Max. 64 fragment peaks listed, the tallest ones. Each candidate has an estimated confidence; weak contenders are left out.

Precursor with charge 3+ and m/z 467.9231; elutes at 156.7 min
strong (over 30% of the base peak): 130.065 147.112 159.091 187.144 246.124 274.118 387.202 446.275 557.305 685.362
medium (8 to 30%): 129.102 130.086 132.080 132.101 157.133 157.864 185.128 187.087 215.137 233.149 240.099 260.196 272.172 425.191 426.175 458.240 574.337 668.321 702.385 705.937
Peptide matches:
1. SWLAELQQWLK [0.99]
Elemental formula: C67H100N16O17
Precursor error: +1.6 ppm
Matched intensity: 69%
Backbone bonds with an ion: 8 of 10
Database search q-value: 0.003
Neutral mass: 1400.747 Da
Peaks accounted for: 147.112 [y(1)], 260.196 [y(2)], 446.275 [y(3)], 574.337 [y(4)], 702.385 [y(5)], 274.118 [b(2)], 387.202 [b(3)], 458.240 [b(4)], 129.102 [y(1)-H2O], 130.086 [y(1)-NH3], 557.305 [y(4)-NH3], 685.362 [y(5)-NH3], 246.124 [a(2)], 157.133 [int(LA-CO)], 185.128 [int(LA)], 159.091 [immonium W]

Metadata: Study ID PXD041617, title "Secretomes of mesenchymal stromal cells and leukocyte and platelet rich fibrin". Sample origin: Homo sapiens. Sample details: material: L-PRF conditioned medium; extract: conditioned medium, 3 kDa ultrafiltration. Proteins were subjected to digestion with trypsin. The measurements used LTQ Orbitrap Elite as the mass spectrometer and HCD for fragmentation.